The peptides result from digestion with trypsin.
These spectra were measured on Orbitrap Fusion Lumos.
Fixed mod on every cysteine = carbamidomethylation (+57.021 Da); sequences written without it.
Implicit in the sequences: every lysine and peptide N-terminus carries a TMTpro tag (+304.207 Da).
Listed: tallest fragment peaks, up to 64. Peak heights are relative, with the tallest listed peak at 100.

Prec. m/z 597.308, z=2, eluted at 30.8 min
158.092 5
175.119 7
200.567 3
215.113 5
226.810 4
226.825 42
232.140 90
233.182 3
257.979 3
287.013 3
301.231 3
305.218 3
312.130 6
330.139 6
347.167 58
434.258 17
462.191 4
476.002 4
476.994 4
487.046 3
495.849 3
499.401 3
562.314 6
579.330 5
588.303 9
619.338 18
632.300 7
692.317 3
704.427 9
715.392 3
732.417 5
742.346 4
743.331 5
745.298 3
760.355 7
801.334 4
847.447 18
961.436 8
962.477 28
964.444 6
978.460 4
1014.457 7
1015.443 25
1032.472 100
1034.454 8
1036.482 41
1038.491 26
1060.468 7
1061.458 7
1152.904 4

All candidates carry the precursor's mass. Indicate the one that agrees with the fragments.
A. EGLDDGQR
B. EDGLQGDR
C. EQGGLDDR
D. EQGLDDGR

D, EQGLDDGR. Matched b and y ion counts: 3 for A, 6 for B, 6 for C and 12 for D.

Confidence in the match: 99%
Peak identities: 158.092 is y1-NH3+ | 175.119 is y1+ | 215.113 is y2-NH3+ | 232.140 is y2+ | 330.139 is y3-NH3+ | 347.167 is y3+ | 434.258 is b1+ | 462.191 is y4+ | 562.314 is b2+ | 588.303 is precursor-H2O++ | 619.338 is b3+ | 632.300 is y6+ | 704.427 is a4+ | 715.392 is b4-NH3+ | 732.417 is b4+ | 742.346 is y7-H2O+ | 743.331 is y7-NH3+ | 760.355 is y7+ | 847.447 is b5+ | 962.477 is b6+